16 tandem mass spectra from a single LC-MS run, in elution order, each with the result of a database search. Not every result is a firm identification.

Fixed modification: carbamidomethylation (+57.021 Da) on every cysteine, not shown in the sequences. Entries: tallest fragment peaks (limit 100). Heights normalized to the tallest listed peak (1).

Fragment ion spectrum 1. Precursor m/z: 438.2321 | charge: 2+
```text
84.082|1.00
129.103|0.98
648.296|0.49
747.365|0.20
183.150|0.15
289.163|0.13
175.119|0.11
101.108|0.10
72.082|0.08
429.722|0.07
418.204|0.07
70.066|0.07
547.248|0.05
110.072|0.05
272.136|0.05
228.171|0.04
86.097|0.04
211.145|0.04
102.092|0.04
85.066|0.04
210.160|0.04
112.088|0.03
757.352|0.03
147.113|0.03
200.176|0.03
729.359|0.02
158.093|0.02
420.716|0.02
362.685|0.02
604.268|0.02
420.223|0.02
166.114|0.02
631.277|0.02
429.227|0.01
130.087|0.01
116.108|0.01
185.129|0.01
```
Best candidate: KVTEENR
Certainty: 99%
Labelled peaks: 175.12 y1 | 289.16 y2 | 418.20 y3 | 547.25 y4 | 648.30 y5 | 747.37 y6 | 228.17 b2 | 158.09 y1-NH3 | 272.14 y2-NH3 | 729.36 y6-H2O | 210.16 b2-H2O | 211.15 b2-NH3 | 101.11 a1 | 200.18 a2 | 429.23 p-H2O++ | 429.72 p-NH3++ | 72.08 immonium V | 84.08 immonium K-NH3 | 112.09 immonium R-NH3

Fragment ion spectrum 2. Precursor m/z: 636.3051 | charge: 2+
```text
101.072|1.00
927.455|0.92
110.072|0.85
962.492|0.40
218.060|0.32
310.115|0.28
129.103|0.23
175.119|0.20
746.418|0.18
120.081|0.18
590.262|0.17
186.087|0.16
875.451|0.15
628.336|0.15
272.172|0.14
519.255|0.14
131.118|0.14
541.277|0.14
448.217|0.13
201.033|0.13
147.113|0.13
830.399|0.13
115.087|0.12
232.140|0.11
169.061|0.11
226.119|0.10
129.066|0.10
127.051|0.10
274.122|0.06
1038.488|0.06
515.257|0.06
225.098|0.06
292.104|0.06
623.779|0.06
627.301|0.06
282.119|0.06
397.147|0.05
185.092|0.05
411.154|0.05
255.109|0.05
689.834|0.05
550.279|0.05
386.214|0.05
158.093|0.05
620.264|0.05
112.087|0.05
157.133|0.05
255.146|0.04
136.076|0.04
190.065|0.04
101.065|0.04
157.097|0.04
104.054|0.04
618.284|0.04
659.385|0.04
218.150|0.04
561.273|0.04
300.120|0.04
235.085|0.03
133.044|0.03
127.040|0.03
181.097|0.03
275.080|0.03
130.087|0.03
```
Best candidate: DGHSESSNLIGR
Certainty: 99%
Labelled peaks: 175.12 y1 | 232.14 y2 | 659.39 y6 | 746.42 y7 | 962.49 y9 | 550.28 y10++ | 310.12 b3 | 397.15 b4 | 158.09 y1-NH3 | 541.28 y10-H2O++ | 292.10 b3-H2O | 282.12 a3 | 627.30 p-H2O++ | 110.07 immonium H | 112.09 immonium R-NH3

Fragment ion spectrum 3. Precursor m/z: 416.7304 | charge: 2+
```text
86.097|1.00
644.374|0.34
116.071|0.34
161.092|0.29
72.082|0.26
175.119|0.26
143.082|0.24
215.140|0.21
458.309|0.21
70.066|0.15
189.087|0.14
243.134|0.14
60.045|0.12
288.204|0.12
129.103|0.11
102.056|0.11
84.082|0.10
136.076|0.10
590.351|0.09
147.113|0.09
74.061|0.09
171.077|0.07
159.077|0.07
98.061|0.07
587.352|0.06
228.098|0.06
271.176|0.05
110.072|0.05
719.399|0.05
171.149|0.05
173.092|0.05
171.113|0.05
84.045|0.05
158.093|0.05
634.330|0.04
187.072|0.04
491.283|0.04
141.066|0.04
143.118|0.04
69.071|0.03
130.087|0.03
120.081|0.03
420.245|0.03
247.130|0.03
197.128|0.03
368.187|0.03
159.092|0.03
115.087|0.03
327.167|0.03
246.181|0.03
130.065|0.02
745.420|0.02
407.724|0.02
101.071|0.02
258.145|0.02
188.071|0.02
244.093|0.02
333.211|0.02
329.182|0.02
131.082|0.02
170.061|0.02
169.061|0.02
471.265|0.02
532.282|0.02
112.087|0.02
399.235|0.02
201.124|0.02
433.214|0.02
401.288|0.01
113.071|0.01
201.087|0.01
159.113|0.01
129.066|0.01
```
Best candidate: STGEGIIR
Certainty: 99%
Labelled peaks: 175.12 y1 | 288.20 y2 | 401.29 y3 | 458.31 y4 | 587.35 y5 | 644.37 y6 | 745.42 y7 | 189.09 b2 | 158.09 y1-NH3 | 271.18 y2-NH3 | 171.08 b2-H2O | 228.10 b3-H2O | 60.05 a1 | 161.09 a2 | 407.72 p-H2O++ | 131.08 int(TG-CO) | 141.07 int(TG-H2O) | 143.12 int(GI-CO) | 159.08 int(TG) | 169.06 int(GE-H2O) | 171.11 int(GI) | 187.07 int(GE) | 244.09 int(GEG) | 74.06 immonium T | 84.05 immonium E-H2O | 86.10 immonium L/I | 102.06 immonium E | 112.09 immonium R-NH3

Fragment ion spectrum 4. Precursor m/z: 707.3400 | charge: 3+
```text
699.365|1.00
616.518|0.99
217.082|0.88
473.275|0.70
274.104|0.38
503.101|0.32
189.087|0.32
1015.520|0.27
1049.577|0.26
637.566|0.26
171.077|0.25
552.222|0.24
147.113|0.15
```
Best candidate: SEGLSQSSDSKSEVPEPTQK
Certainty: 90%
Labelled peaks: 147.11 y1 | 473.28 y4 | 699.37 y6 | 217.08 b2 | 274.10 b3 | 189.09 a2

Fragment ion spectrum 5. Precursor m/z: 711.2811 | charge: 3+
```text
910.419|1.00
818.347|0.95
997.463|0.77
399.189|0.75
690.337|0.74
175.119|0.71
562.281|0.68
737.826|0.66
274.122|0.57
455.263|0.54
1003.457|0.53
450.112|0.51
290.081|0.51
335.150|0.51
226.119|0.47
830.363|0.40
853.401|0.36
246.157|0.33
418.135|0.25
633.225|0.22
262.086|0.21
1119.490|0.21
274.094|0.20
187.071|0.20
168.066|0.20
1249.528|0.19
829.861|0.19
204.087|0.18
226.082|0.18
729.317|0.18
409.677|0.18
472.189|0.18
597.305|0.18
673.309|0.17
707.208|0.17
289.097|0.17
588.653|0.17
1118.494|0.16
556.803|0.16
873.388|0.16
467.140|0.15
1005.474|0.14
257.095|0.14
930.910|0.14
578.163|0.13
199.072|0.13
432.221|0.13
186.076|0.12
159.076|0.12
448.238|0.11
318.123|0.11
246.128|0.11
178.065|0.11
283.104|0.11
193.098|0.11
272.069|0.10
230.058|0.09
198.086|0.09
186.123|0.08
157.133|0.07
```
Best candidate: CECQEGENQSGYQNLCR
Certainty: 99%
Labelled peaks: 175.12 y1 | 335.15 y2 | 448.24 y3 | 562.28 y4 | 690.34 y5 | 853.40 y6 | 910.42 y7 | 997.46 y8 | 290.08 b2 | 450.11 b3 | 578.16 b4 | 707.21 b5 | 318.12 y2-NH3 | 673.31 y5-NH3 | 272.07 b2-H2O | 262.09 a2

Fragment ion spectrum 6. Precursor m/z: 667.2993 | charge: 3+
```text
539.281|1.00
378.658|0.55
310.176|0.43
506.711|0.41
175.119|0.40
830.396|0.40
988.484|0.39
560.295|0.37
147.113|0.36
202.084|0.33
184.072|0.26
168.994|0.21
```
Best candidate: NDEKCHLDASGAYTQYK
Certainty: 90%
Labelled peaks: 147.11 y1 | 310.18 y2 | 539.28 y4 | 830.40 y7 | 506.71 b8++ | 202.08 a2

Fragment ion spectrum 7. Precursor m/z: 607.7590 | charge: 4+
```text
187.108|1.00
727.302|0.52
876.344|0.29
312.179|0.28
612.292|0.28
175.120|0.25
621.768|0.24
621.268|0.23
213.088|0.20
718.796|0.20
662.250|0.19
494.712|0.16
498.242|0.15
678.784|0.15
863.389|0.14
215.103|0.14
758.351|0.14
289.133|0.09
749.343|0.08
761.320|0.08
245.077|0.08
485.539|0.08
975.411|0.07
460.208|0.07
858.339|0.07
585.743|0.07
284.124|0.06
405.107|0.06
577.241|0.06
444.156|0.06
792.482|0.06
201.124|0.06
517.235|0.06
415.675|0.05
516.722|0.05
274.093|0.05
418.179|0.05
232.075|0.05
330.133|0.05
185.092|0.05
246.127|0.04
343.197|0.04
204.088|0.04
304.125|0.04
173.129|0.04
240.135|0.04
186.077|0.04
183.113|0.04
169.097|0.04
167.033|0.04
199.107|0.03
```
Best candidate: DVDECKEVPDACFNHNGEHR
Certainty: 99%
Labelled peaks: 175.12 y1 | 312.18 y2 | 498.24 y4 | 612.29 y5 | 749.34 y6 | 863.39 y7 | 585.74 y9++ | 621.27 y10++ | 678.78 y11++ | 727.30 y12++ | 215.10 b2 | 330.13 b3 | 876.34 b7 | 975.41 b8 | 577.24 y9-NH3++ | 718.80 y12-NH3++ | 858.34 b7-H2O | 187.11 a2 | 185.09 int(PD-CO) | 213.09 int(PD) | 232.08 int(AC) | 245.08 int(DE) | 284.12 int(PDA) | 289.13 int(CK) | 405.11 int(DEC) | 418.18 int(ECK) | 444.16 int(PDAC) | 621.77 y10++ iso1

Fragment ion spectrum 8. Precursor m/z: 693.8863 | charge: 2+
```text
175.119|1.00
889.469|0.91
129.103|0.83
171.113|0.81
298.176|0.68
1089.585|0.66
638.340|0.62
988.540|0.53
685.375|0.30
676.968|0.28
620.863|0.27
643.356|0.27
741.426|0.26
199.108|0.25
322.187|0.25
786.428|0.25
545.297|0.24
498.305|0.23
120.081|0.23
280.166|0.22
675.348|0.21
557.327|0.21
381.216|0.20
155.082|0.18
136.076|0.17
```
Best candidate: TPVTVTLKENER
Certainty: 99%
Labelled peaks: 175.12 y1 | 675.35 y5 | 889.47 y7 | 988.54 y8 | 1089.59 y9 | 545.30 y9++ | 643.36 y11++ | 199.11 b2 | 298.18 b3 | 280.17 b3-H2O | 381.22 b4-H2O | 171.11 a2 | 685.38 p-NH3++

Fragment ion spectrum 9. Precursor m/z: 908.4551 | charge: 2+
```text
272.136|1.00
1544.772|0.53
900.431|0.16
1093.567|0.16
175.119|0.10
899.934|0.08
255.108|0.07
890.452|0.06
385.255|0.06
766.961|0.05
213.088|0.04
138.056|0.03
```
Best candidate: RDPPAADSTSSQAFPLR
Certainty: 90%
Labelled peaks: 175.12 y1 | 385.26 y3 | 1093.57 y10 | 1544.77 y15 | 272.14 b2 | 255.11 b2-NH3 | 899.93 p-NH3++ | 213.09 int(DP) | 900.43 p-NH3++ iso1

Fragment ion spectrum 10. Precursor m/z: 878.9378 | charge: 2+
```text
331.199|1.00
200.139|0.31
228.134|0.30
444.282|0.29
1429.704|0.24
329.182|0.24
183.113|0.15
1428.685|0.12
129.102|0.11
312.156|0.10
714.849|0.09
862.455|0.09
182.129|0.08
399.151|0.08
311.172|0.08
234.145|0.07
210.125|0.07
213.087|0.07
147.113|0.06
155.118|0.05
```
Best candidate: QVTPDGESDEVGVIPSK
Certainty: 90%
Labelled peaks: 147.11 y1 | 234.15 y2 | 331.20 y3 | 444.28 y4 | 1428.69 y14 | 714.85 y14++ | 228.13 b2 | 329.18 b3 | 129.10 y1-H2O | 210.13 b2-H2O | 311.17 b3-H2O | 312.16 b3-NH3 | 200.14 a2 | 213.09 int(PD) | 399.15 int(PDGE)

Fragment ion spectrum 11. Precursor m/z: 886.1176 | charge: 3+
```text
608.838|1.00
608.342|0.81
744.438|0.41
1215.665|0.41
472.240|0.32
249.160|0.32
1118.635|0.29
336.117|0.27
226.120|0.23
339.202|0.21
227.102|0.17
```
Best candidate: EPHLNYSPTCLEPPVLSIHPGAID
Certainty: 60%
Labelled peaks: 472.24 y5 | 1118.64 y11 | 1215.67 y12 | 608.34 y12++ | 227.10 b2 | 226.12 int(PGA) | 339.20 int(PGAI) | 608.84 y12++ iso1

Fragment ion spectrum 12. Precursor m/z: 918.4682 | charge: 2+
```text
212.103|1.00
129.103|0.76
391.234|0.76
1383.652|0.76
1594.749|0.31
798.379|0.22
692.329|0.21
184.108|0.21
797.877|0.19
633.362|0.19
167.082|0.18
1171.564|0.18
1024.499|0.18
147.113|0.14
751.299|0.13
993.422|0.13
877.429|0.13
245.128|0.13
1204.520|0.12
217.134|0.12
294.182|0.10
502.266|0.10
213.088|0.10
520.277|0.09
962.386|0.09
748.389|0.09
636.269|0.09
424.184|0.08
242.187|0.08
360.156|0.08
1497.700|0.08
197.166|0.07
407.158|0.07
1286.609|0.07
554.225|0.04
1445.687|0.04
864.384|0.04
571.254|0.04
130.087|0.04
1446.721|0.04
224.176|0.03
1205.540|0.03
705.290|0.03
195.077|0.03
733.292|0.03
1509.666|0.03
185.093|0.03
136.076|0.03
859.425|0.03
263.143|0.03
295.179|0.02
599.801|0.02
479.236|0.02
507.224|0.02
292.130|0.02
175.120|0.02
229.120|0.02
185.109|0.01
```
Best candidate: KIPNPDFFEDLEPFK
Certainty: 99%
Labelled peaks: 147.11 y1 | 294.18 y2 | 391.23 y3 | 520.28 y4 | 633.36 y5 | 748.39 y6 | 877.43 y7 | 1024.50 y8 | 1171.56 y9 | 1383.65 y11 | 692.33 y11++ | 1497.70 y12 | 1594.75 y13 | 797.88 y13++ | 242.19 b2 | 1445.69 b12 | 129.10 y1-H2O | 130.09 y1-NH3 | 502.27 y4-H2O | 859.43 y7-H2O | 224.18 b2-H2O | 184.11 int(PN-CO) | 185.09 int(PD-CO) | 212.10 int(PN) | 213.09 int(PD) | 217.13 int(PF-CO) | 229.12 int(DL) | 245.13 int(PF) | 360.16 int(PDF) | 424.18 int(FFE) | 507.22 int(PDFF) | 571.25 int(PNPDF) | 636.27 int(PDFFE) | 751.30 int(PDFFED) | 798.38 y13++ iso1

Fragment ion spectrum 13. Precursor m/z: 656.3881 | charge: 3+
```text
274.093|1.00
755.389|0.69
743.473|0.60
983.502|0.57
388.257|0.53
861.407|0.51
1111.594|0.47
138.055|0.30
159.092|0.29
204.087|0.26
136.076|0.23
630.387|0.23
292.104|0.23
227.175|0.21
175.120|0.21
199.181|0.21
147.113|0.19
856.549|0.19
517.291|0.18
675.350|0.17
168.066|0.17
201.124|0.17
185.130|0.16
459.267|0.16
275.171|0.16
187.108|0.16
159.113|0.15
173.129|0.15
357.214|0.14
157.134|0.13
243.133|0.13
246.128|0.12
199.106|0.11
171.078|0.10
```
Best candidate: LCLRPDIDKILLEIGAK
Certainty: 99%
Labelled peaks: 147.11 y1 | 275.17 y3 | 388.26 y4 | 517.29 y5 | 630.39 y6 | 743.47 y7 | 856.55 y8 | 755.39 b6 | 983.50 b8 | 1111.59 b9 | 201.12 y2-NH3 | 246.13 a2 | 199.18 int(IL-CO) | 227.18 int(IL) | 243.13 int(LE) | 357.21 int(IDK)

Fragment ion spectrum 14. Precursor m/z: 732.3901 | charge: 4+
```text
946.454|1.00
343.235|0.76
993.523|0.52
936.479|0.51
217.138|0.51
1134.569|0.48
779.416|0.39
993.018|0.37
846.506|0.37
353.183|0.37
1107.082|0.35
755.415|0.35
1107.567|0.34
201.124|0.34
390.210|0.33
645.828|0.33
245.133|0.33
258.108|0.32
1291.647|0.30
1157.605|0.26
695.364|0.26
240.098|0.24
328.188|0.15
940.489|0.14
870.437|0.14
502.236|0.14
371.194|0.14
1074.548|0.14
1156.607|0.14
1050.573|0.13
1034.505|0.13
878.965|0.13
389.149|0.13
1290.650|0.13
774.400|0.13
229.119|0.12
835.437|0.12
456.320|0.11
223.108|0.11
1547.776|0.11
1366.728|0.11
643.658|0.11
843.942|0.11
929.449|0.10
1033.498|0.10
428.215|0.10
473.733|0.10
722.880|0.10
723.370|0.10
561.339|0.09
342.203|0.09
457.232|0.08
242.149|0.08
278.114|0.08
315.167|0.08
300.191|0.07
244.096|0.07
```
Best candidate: LMEQLVDILDAQLQELKPSEKDSAGR
Certainty: 90%
Labelled peaks: 390.21 y4 | 946.45 y9 | 473.73 y9++ | 1074.55 y10 | 722.88 y13++ | 779.42 y14++ | 878.97 y16++ | 936.48 y17++ | 993.02 y18++ | 1107.08 y20++ | 1156.61 y21++ | 245.13 b2 | 502.24 b4 | 217.14 a2 | 328.19 int(LVD) | 342.20 int(DIL) | 353.18 int(EQL-H2O) | 371.19 int(EQL) | 389.15 int(MEQ) | 428.22 int(LDAQ) | 457.23 int(DILD) | 993.52 y18++ iso1

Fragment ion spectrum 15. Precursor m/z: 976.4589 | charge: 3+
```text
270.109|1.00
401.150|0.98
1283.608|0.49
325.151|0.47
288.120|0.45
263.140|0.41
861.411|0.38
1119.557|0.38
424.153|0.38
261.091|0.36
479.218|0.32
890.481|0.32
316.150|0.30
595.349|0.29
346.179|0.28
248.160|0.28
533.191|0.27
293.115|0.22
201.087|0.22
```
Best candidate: EASMMEYVLYSLDLYNDSAHYALTK
Certainty: 90%
Labelled peaks: 248.16 y2 | 595.35 y5 | 890.48 y8 | 1119.56 y10 | 201.09 b2 | 288.12 b3 | 270.11 b3-H2O | 401.15 b4-H2O | 261.09 int(ME) | 263.14 int(YV) | 293.12 int(EY) | 316.15 int(SLD) | 424.15 int(MEY) | 479.22 int(YSLD)

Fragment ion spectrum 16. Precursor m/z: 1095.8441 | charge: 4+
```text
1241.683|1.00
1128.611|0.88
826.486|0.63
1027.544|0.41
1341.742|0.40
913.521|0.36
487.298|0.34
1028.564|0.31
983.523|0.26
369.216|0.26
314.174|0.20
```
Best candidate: LAELNSYVPVTAYTGPLVEDFLSSFQVVVLTNSPLEAQLR
Certainty: 60%
Labelled peaks: 487.30 y4 | 826.49 y7 | 913.52 y8 | 1027.54 y9 | 1128.61 y10 | 1241.68 y11 | 314.17 b3 | 369.22 int(PVTA)

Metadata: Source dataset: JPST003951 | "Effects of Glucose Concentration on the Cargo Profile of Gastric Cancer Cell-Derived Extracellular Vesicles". Sample species: Mus musculus. EVs isolated from conditioned media of GAN-KP cells; proteins analysed by LC-MS/MS on a Q Exactive and searched against SwissProt Mus musculus. Digested with trypsin. Run on Q Exactive.